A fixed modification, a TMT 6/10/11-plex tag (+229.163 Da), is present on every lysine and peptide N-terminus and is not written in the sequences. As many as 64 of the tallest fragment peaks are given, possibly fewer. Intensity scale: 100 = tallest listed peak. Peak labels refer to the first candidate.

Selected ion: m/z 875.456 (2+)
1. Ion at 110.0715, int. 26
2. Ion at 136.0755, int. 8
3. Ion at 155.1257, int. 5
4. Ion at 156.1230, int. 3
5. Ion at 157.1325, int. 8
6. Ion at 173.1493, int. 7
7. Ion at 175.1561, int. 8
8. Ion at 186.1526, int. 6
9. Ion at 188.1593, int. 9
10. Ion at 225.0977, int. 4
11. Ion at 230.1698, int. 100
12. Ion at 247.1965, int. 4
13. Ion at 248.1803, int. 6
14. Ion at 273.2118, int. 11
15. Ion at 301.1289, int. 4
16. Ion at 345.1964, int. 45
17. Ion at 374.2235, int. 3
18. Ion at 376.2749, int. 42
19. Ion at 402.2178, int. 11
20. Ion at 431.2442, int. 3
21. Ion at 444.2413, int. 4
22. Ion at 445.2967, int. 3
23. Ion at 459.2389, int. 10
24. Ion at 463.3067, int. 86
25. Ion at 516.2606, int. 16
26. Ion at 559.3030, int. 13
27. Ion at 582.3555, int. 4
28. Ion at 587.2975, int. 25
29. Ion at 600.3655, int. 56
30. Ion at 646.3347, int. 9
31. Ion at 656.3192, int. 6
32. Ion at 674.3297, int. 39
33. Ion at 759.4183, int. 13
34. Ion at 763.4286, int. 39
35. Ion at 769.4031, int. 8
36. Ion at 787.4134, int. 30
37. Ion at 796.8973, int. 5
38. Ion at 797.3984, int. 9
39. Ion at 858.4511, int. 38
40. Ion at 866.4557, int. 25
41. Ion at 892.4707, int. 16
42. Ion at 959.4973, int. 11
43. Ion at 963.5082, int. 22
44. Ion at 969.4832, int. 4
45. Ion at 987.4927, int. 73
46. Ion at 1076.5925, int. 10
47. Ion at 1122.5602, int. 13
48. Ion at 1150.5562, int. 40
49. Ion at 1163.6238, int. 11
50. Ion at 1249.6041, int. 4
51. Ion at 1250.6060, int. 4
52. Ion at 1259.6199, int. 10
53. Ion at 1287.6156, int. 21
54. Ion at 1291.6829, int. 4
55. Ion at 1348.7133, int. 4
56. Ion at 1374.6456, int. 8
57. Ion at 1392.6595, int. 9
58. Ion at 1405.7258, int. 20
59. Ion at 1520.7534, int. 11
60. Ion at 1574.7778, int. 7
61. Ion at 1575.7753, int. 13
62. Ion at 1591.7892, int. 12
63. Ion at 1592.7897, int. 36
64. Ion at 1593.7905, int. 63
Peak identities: 376.2749 (y1); 463.3067 (y2); 600.3655 (y3); 763.4286 (y4); 892.4707 (y5); 963.5082 (y6); 1076.5925 (y7); 1163.6238 (y8); 1291.6829 (y10); 1348.7133 (y11); 1405.7258 (y12); 345.1964 (b1); 402.2178 (b2); 459.2389 (b3); 516.2606 (b4); 587.2975 (b5); 674.3297 (b6); 787.4134 (b7); 858.4511 (b8); 987.4927 (b9); 1150.5562 (b10); 1287.6156 (b11); 1374.6456 (b12); 445.2967 (y2-H2O); 582.3555 (y3-H2O); 656.3192 (b6-H2O); 769.4031 (b7-H2O); 969.4832 (b9-H2O); 374.2235 (a2); 431.2442 (a3); 559.3030 (a5); 646.3347 (a6); 759.4183 (a7); 959.4973 (a9); 1122.5602 (a10); 1259.6199 (a11); 866.4557 (precursor-H2O++); 225.0977 (internal HS); 301.1289 (internal YH); 110.0715 (imm(H)); 136.0755 (imm(Y)); 230.1698 (tag ion)
Best hit: DGGGASLAEYHSK
Conf.: firm, 99%
Mods: only the fixed ones
Elemental formula: C70[13C]8H122N18[15N]2O25
Calculated mass: 1748.9099 Da
Intensity explained: 79%
Bond coverage: 12 of 12
Measured neutral mass: 1748.897 Da

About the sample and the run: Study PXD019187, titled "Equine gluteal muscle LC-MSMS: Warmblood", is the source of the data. Organism(s): Equus caballus. Sample conditions: strain: Warmblood; material: gluteus medius muscle; mixed groups: myofibrillar myopathy and control horses in one TMT10 set; extract: RIPA buffer protein extract, tryptic peptides. Protease used: trypsin. The instrument used was Q Exactive HF.